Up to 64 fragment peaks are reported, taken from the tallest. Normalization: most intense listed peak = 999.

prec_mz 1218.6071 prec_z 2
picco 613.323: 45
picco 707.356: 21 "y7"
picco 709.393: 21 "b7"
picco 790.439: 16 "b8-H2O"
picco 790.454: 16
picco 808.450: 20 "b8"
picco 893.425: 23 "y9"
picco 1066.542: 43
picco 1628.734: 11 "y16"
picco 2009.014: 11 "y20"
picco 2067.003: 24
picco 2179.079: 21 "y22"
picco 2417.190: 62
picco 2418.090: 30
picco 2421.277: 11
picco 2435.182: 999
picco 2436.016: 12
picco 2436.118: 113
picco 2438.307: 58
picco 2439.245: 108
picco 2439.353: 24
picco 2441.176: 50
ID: EQLGPALVSQASSQFGESESGISK
Confidence: 90%
Formula: C103H166N28O40; Monoisotopic mass: 2435.1816 Da; Mass error: +7.4 ppm; Cleavages seen: 6 of 23

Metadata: The material is from Chryseobacterium nematophagum. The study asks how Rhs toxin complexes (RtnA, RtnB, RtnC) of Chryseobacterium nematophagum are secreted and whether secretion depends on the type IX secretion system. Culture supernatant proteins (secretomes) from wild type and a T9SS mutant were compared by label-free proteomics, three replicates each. Experimental condition: material: culture supernatant (secreted proteins); time: overnight culture; extract: TCA precipitation. Cleaved with trypsin. The peptides were measured on timsTOF HT.